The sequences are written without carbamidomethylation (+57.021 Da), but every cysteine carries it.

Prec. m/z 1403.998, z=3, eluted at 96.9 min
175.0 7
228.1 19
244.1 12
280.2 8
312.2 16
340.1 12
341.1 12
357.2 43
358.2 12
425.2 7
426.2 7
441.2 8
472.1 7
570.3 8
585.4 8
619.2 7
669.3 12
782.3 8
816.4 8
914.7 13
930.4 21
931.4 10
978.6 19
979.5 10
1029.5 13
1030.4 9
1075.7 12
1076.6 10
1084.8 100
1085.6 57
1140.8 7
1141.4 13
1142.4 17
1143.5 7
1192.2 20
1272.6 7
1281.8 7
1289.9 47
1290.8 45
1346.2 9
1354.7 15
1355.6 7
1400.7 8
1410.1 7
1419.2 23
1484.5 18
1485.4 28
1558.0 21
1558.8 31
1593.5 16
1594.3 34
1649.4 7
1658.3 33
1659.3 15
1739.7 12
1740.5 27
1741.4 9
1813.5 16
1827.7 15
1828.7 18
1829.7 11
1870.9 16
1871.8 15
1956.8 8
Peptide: LNEIDFYEAFMEEPVTIPDKPN[Deamidated]SEEEIVNFVEEHR [45%]; else LNEIDFYEAFMEEPVTIPDKPNSEEEIVN[Deamidated]FVEEHR [25%]; else anything else [30%]
Observed mass: 4208.972 Da
Annotation, assuming the first:
m/z 1084.8: y18^2
m/z 1289.9: y22^2
m/z 357.2: b3
m/z 1658.3: y28^2
m/z 1419.2: y24^2
m/z 1558.0: y26^2
m/z 930.4: y7
m/z 1192.2: y20^2
m/z 228.1: b2
m/z 1828.7: y15
m/z 1484.5: y25^2 or b12-H2O
m/z 1593.5: y27^2
m/z 1813.5: y30^2
m/z 312.2: y2
m/z 1870.9: y31^2
m/z 1827.7: b15
m/z 1354.7: y23^2
m/z 1141.4: y19^2
m/z 1029.5: y8
m/z 669.3: y5
m/z 1739.7: y29^2
m/z 340.1: b3-NH3
m/z 358.2: b3 isotope
m/z 1829.7: y15 isotope
m/z 931.4: y7 isotope
m/z 1030.4: y8 isotope
m/z 1400.7: y11
m/z 570.3: y4
m/z 816.4: y6
m/z 1956.8: y16
m/z 441.2: y3
m/z 585.4: b5
m/z 1649.4: y28-H2O^2
m/z 175.0: y1
m/z 1410.1: y24-H2O^2

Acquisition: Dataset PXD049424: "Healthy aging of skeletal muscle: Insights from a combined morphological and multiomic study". Derived from Homo sapiens. Experimental condition: material: skeletal muscle biopsy; clinical group: healthy (no neuromuscular disorder); extract: whole tissue protein lysate, tryptic digest. The protease used was trypsin. The spectra come from Orbitrap Fusion Lumos, and fragmentation was by HCD. Expect fragment mass errors of up to 0.5 m/z.